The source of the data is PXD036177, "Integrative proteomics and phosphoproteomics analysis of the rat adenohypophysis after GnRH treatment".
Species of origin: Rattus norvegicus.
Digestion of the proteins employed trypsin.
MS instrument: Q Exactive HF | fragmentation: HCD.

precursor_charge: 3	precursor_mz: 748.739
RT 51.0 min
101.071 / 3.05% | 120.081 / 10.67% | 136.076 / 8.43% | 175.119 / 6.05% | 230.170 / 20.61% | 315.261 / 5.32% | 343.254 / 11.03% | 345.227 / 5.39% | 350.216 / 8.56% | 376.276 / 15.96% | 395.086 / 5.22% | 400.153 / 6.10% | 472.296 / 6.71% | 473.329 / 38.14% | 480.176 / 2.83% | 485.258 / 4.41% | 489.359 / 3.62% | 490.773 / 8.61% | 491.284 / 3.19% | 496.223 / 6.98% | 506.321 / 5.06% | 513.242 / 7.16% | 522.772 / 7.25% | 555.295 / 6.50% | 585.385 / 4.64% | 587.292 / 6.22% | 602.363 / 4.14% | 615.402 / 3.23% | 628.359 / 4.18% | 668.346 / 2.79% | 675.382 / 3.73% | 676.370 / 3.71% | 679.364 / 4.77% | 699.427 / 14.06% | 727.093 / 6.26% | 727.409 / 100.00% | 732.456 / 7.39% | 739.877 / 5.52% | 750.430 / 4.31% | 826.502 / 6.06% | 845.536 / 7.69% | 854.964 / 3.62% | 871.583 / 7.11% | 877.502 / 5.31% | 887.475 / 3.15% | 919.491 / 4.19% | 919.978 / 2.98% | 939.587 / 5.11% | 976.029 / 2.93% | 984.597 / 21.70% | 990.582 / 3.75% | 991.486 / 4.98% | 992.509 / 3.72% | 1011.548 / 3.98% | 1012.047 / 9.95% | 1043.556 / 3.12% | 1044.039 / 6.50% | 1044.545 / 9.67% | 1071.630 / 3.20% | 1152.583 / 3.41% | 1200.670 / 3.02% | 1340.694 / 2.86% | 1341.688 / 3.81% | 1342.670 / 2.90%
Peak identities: nothing assigned
Proposed peptide: unidentified
Precursor neutral mass: 2243.195 Da